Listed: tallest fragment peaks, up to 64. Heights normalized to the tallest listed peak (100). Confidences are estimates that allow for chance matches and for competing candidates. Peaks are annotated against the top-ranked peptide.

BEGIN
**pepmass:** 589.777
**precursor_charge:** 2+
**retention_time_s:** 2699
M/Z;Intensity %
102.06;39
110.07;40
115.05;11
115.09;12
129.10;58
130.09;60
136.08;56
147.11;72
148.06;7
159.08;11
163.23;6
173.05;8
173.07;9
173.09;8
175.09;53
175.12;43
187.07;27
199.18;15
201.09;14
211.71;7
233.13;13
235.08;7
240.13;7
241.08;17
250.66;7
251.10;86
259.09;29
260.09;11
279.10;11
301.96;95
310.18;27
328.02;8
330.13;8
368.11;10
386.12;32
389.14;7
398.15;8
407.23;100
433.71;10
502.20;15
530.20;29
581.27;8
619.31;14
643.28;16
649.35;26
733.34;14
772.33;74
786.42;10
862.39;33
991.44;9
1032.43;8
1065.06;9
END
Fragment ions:
102.06  Imm-E
110.07  Imm-H
129.10  y1-18
130.09  y1-17
136.08  Imm-Y
147.11  y1
251.10  a2
279.10  b2
310.18  y2
407.23  y3
502.20  a4
530.20  b4
643.28  b5
649.35  y5
772.33  b6
786.42  y6
Peptide matches:
  DYNHLEPYK, probability 99%
PTMs: none
Theoretical neutral mass: 1177.5404 Da
Bonds covered: 7 of 8
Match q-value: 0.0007
Residues the ladder does not order: D1-Y2

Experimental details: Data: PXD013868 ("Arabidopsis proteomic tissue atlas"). The sample comes from Arabidopsis thaliana. Conditions of this sample: strain: Columbia-0; genotype: wild type. Enzyme used for proteolysis: trypsin. Fragmentation by HCD; spectra measured on Q Exactive HF.